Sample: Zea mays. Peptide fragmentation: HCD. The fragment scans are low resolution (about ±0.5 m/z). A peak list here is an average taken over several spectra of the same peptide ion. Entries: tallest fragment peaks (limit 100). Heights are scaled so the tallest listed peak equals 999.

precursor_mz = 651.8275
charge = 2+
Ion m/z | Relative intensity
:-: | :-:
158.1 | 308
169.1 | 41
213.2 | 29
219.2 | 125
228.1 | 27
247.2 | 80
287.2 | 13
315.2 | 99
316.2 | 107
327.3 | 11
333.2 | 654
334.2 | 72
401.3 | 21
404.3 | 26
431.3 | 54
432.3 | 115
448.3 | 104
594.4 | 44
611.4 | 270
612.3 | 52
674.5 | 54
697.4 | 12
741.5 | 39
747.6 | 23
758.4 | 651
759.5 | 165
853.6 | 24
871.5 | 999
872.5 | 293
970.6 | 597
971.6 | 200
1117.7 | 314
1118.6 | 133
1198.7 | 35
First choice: NAFVIFYSGER (99%)
Monoisotopic mass: 1301.6404 Da
Backbone bonds with an ion: 6 of 10
Assigned peaks:
y4 448.3
y5 611.4
y6 758.4
y7 871.5
y8 970.6
y9 1117.7
b3 333.2
b4 432.3
y2-NH3 287.2
y4-NH3 431.3
y5-NH3 594.4
y6-NH3 741.5
y7-H2O 853.6
b2-NH3 169.1
b3-H2O 315.2
b3-NH3 316.2
b6-H2O 674.5
a2 158.1
a4 404.3
y5 iso1 612.3
y6 iso1 759.5
y7 iso1 872.5
y8 iso1 971.6
y9 iso1 1118.6